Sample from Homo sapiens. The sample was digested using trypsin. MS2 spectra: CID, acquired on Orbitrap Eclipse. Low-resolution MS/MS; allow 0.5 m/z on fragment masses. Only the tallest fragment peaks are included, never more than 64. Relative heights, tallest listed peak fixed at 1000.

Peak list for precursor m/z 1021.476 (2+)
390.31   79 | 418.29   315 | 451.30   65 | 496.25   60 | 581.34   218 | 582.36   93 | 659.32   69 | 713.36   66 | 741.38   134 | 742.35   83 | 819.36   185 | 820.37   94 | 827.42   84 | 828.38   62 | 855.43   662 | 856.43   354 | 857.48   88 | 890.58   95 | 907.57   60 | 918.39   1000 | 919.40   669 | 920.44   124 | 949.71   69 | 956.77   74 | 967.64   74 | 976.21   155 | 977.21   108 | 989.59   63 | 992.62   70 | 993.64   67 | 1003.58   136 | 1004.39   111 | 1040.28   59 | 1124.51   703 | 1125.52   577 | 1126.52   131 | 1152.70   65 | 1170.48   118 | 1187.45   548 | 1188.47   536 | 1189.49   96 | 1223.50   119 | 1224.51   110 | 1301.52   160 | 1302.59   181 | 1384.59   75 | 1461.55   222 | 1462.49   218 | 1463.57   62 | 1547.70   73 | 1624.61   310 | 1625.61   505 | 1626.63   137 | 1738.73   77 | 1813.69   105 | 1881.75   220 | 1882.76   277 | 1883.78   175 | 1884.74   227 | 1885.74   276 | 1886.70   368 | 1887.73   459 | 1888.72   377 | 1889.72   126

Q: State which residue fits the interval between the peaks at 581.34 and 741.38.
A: Observed 160.04, residue mass 160.03, matched to cysteine (C) with carbamidomethylation.

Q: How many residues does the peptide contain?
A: A total of 14 residues.

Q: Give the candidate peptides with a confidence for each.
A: [TMTpro]-LYC[Carbamidomethyl]NPGDVC[Carbamidomethyl]YYASR - 99%

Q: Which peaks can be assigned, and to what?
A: a1 390.31, b1 418.29, y4 496.25, b2 581.34, b2 isotope 582.36, y5 659.32, a3 713.36, b3 741.38, b3 isotope 742.35, y6 819.36, y6 isotope 820.37, a4 827.42, b4 855.43, b4 isotope 856.43, y7 918.39, y7 isotope 919.40, b6-17 992.62, b7 1124.51, b7 isotope 1125.52, y10-17 1170.48, y10 1187.45, b8 1223.50, b8 isotope 1224.51, y11 1301.52, y12 1461.55, y12 isotope 1462.49, y13 1624.61

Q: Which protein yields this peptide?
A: Collagen alpha-2(IV) chain (COL4A2, P08572), residues 1547 to 1560.

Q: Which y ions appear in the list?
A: y4, y5, y6, y7, y10, y11, y12 and y13.

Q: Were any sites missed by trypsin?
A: No, none.